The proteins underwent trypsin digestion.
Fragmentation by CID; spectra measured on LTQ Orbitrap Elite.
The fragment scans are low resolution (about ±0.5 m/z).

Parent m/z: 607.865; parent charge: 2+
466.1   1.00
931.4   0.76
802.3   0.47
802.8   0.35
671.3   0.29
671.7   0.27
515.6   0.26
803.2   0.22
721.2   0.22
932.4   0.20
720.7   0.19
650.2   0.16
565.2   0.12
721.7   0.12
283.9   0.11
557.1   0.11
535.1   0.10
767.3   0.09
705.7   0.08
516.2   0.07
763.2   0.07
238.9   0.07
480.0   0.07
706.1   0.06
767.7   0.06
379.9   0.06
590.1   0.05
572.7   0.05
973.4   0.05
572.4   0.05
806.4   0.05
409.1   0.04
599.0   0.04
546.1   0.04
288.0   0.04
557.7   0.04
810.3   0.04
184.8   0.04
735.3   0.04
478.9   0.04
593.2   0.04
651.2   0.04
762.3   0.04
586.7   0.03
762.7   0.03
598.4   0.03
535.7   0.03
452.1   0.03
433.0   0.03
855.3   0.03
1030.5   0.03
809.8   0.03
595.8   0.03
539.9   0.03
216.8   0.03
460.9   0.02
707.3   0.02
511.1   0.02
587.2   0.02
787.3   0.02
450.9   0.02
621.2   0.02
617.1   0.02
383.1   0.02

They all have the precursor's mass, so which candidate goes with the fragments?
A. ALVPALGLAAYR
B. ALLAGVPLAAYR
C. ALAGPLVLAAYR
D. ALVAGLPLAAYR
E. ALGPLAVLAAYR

ALVPALGLAAYR (A). b and y ion matches: 16 for A, 9 for B, 10 for C, 13 for D and 12 for E.

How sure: 0.99
Ion assignments: 283.9 -> b3; 409.1 -> y3; 452.1 -> b5; 466.1 -> y9 2+; 480.0 -> y4; 515.6 -> y10 2+; 565.2 -> b6; 593.2 -> y5; 650.2 -> y6; 651.2 -> y6 isotope; 735.3 -> b8; 806.4 -> b9; 931.4 -> y9; 932.4 -> y9 isotope; 1030.5 -> y10